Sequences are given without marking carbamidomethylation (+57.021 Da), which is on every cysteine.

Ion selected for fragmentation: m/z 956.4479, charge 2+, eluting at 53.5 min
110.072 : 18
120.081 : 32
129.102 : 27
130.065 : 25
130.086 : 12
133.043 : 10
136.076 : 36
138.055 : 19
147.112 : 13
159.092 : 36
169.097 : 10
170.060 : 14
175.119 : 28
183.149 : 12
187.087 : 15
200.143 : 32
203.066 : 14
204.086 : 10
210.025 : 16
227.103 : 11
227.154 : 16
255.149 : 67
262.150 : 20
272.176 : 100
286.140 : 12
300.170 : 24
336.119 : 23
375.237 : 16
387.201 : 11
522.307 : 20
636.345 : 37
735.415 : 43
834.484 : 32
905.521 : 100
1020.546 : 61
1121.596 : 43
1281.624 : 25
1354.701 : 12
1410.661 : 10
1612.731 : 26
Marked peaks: F immonium (120.081) | C(cam) immonium (133.043) | W immonium (159.092) | y(1) (175.119) | int. SD (203.066) | y(2) (262.150) | a(2) (272.176) | int. N[Deamidated]AV (286.140) | b(2) (300.170) | y(3) (375.237) | b(3) (387.201) | y(4) (522.307) | y(5) (636.345) | y(6) (735.415) | y(7) (834.484) | y(8) (905.521) | y(9) (1020.546) | y(10) (1121.596) | y(11) (1281.624) | y(12) (1410.661) | y(14) (1612.731)
Peptide call: WLSDECTN[Deamidated]AVVNFLSR
Posterior probability: 0.99
Mods: deamidation on N8 | Theoretical neutral mass: 1910.8833 Da | Cleavages seen: 14 of 15 | Source protein: Enoyl-CoA delta isomerase 2 (ECI2, O75521) | Taxon: Homo sapiens | Observed mass: 1910.881 Da | Stretches of unproven order: W1-L2

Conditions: Sample origin: Homo sapiens. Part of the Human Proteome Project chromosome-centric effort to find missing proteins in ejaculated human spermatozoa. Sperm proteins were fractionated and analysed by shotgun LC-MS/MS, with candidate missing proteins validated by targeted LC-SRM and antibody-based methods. Conditions of this sample: material: ejaculated spermatozoa. The digesting enzyme was trypsin. These are HCD spectra.